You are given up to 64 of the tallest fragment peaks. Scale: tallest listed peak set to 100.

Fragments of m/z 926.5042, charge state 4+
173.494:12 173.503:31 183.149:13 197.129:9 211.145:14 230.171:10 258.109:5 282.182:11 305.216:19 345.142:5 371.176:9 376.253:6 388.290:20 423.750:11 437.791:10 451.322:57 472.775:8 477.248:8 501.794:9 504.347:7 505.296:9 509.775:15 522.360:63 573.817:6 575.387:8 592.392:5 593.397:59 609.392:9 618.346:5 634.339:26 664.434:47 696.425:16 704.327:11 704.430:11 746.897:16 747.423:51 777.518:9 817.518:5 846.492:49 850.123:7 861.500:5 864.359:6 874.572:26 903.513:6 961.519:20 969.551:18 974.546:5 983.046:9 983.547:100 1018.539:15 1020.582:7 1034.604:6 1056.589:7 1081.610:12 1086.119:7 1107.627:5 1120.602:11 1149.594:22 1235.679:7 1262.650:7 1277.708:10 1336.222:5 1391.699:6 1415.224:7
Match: (tmtpro)-AEEIVN(deam)GMIEAAK(tmtpro)PVYTQDC(cam)PLAAAK(tmtpro) - 0.99
Chemical formula: C145[13C]21H271N33[15N]6O50S2 | Error: +1.3 ppm | Bond coverage: 17 of 25 | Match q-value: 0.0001 | Source protein: Alanine--tRNA ligase, cytoplasmic (Aars1, Q8BGQ7) | Taxon: Mus musculus
Assignments:
183.149 → int. PL-CO
197.129 → int. PV
211.145 → int. PL
282.182 → int. PLA
305.216 → tag ion
345.142 → int. TQD
371.176 → int. C(cam)PL
376.253 → b1
437.791 → y6++
451.322 → y1
504.347 → y2-H2O
505.296 → b2
522.360 → y2
575.387 → y3-H2O
593.397 → y3
634.339 → b3
664.434 → y4
704.327 → int. PVYTQD
704.430 → int. EAAK(tmtpro)
747.423 → b4
777.518 → y5
846.492 → b5
874.572 → y6
961.519 → b6
974.546 → b13-H2O++
983.547 → b13++
1018.539 → b7
1034.604 → y7
1081.610 → b15++
1391.699 → b10
1415.224 → b20++

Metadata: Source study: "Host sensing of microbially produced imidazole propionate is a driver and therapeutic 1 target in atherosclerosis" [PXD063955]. This one is from Mus musculus. Digestion of the proteins employed trypsin. Mass spectrometer: Orbitrap Fusion. Fragmentation method: HCD.